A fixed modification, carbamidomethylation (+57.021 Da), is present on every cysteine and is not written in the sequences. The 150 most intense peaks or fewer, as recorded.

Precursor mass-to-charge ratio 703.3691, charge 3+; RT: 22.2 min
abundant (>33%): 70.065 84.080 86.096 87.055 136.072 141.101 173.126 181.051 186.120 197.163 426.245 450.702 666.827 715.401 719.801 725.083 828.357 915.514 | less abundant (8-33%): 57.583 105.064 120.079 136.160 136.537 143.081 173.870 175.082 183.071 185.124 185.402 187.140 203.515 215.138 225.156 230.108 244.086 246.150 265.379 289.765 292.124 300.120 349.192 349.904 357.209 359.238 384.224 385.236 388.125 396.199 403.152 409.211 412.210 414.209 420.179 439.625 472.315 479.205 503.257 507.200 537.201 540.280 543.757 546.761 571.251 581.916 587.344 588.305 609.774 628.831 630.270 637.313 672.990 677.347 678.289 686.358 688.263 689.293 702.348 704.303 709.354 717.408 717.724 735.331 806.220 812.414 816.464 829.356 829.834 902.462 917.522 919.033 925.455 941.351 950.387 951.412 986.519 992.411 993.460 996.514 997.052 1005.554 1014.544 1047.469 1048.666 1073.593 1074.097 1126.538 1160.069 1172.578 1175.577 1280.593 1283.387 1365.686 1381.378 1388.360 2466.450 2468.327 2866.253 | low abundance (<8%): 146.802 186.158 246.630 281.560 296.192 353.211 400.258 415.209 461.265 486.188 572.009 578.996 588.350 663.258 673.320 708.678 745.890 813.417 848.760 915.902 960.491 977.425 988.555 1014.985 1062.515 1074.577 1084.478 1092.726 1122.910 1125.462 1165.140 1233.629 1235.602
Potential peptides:
#1 LKQQYTLCSASLQDIIAR	highly likely
Modified residues: only the fixed ones
Molecular formula: C91H154N26O29S
Theoretical neutral mass: 2107.1096 Da
Share of listed intensity explained: 18%
Backbone bonds with an ion: 10 of 17
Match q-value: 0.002
Neutral mass: 2107.085 Da
Order taken from the database: L1-L7, A17-R18
Matched peaks: 246.150: y2, 359.238: y3, 472.315: y4, 587.344: y5, 715.401: y6, 915.514: y8, 986.519: y9, 1073.593: y10, 1233.629: y11, 1280.593: b11, 349.192: y6-H2O^2+, 925.455: y16-NH3^2+, 225.156: b2-NH3, 353.211: b3-NH3, 1175.577: b10-H2O, 588.305: b10-H2O^2+, 84.080: imm K-NH3, 86.096: imm L/I, 136.072: imm Y, 588.350: y5 isotope

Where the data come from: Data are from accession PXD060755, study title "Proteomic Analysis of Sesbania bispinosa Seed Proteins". Bottom-up proteomic survey of Sesbania bispinosa seed proteins. Seed protein extract was fractionated by ammonium sulfate precipitation (30%, 60%, 90% saturation), separated by SDS-PAGE, and gel bands were digested and analysed by LC-MS/MS to catalogue the seed proteome. The sample: organism: Sesbania bispinosa; material: seed; extract: Tris-HCl buffer extract, ammonium sulfate precipitated, SDS-PAGE in-gel tryptic digest. Digestion was done with trypsin. Measured on 6540 Q-TOF LC/MS.